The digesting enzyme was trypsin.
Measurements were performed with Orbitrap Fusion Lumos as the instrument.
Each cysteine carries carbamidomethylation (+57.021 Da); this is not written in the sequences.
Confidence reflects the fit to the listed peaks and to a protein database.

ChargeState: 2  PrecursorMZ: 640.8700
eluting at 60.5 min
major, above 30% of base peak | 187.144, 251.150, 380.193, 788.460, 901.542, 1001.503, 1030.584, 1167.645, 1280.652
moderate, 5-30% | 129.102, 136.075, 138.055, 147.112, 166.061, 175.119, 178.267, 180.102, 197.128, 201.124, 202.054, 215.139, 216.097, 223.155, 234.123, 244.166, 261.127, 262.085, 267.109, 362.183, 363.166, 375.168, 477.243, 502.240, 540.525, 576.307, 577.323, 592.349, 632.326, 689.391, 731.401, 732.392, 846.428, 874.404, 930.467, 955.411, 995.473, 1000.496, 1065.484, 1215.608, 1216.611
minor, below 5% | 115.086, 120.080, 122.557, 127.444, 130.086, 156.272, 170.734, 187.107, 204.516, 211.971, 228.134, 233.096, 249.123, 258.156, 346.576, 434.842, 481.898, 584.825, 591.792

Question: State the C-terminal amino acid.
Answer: Arginine (R)

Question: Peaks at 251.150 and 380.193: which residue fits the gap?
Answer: Difference 129.043, in line with glutamate (E) (residue mass 129.043).

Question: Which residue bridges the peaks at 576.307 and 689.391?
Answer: Observed difference: 113.084. Matching residue: leucine or isoleucine (L/I). Residue mass: 113.084.

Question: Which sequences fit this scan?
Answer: IHEIVLVGGSTR - 99%

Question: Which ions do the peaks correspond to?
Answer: 175.119 [y1], 223.155 [a2], 251.150 [b2], 258.156 [y2-H2O], 267.109 [internal HE], 362.183 [b3-H2O], 380.193 [b3], 477.243 [y5], 576.307 [y6], 592.349 [b5], 689.391 [y7], 788.460 [y8], 901.542 [y9], 1030.584 [y10], 1167.645 [y11]

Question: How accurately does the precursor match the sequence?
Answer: The expected m/z is 640.8697, making the error +0.5 ppm.

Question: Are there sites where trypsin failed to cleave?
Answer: The peptide contains none.

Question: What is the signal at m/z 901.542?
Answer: That's y9 at m/z 901.542, in other words the last 9 residues (IVLVGGSTR), charge 1+.

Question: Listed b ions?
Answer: b2, b3 and b5.